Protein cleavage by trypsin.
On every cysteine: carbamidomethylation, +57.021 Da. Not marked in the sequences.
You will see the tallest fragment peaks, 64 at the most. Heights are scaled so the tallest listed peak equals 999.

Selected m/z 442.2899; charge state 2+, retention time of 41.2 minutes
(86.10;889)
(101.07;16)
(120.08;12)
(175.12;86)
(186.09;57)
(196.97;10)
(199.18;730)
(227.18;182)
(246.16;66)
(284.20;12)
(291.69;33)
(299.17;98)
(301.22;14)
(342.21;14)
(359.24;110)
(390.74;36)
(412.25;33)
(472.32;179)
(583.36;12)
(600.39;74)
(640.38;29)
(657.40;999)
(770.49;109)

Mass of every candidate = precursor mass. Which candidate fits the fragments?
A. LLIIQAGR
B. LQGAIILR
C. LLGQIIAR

LLGQIIAR, candidate C. In terms of matched b and y ions, the counts are 4 for A, 3 for B and 10 for C.

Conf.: near certain, 99%
Identified fragments:
86.10	immonium L/I
101.07	immonium Q
175.12	y1
186.09	int(GQ)
199.18	a2
227.18	b2
246.16	y2
284.20	b3
299.17	int(LGQ)
342.21	y3-NH3
359.24	y3
412.25	b4
472.32	y4
583.36	y5-NH3
600.39	y5
640.38	y6-NH3
657.40	y6
770.49	y7